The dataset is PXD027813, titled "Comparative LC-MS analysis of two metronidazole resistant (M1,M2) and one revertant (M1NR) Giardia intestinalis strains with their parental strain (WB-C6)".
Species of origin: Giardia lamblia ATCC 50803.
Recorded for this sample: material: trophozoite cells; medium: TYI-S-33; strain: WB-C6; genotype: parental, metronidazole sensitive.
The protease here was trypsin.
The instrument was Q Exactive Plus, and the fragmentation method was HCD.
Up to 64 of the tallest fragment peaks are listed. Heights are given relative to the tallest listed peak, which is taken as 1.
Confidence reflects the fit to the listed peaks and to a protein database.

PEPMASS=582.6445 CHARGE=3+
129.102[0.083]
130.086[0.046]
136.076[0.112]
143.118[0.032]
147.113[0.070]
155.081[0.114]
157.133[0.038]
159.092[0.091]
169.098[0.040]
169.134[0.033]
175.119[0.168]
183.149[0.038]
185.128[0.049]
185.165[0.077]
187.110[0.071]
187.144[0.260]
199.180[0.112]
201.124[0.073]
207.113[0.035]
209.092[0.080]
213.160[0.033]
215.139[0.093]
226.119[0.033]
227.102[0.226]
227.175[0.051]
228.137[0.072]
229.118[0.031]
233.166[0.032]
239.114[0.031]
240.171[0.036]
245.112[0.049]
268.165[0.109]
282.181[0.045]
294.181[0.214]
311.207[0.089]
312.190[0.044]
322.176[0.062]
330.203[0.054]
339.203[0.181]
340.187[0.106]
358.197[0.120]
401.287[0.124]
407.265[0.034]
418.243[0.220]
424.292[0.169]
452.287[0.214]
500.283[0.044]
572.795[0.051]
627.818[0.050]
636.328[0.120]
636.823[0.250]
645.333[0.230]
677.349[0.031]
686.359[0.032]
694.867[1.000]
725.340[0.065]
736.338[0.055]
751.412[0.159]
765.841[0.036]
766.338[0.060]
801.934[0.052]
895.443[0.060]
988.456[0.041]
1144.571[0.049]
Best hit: [Acetyl]-TTIVQPNDYRDLLR 99%
Modifications: acetylation on the N-terminus
Precursor mass error: +0.5 ppm
Matched intensity: 60%
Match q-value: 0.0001
Protein: Ribosomal protein S18 (GL50803_0015551, A8BZ58)
Protein's organism: Giardia intestinalis
Neutral mass: 1744.912 Da
Stretches of unproven order: Q5-D8, Y9-D11
Peak labels: 175.119 [y1]; 401.287 [y3]; 418.243 [y6^2]; 645.333 [y10^2]; 694.867 [y11^2]; 751.412 [y12^2]; 801.934 [y13^2]; 245.112 [b2]; 358.197 [b3]; 1144.571 [y9-17]; 572.795 [y9-17^2]; 636.328 [y10-18^2]; 636.823 [y10-17^2]; 686.359 [y11-17^2]; 227.102 [b2-18]; 340.187 [b3-18]; 330.203 [a3]; 185.165 [internal IV-28]; 187.144 [internal TI-28]; 199.180 [internal LL-28]; 201.124 [internal DL-28]; 213.160 [internal IV]; 215.139 [internal TI]; 226.119 [internal QP]; 227.175 [internal LL]; 229.118 [internal DL]; 136.076 [imm Y]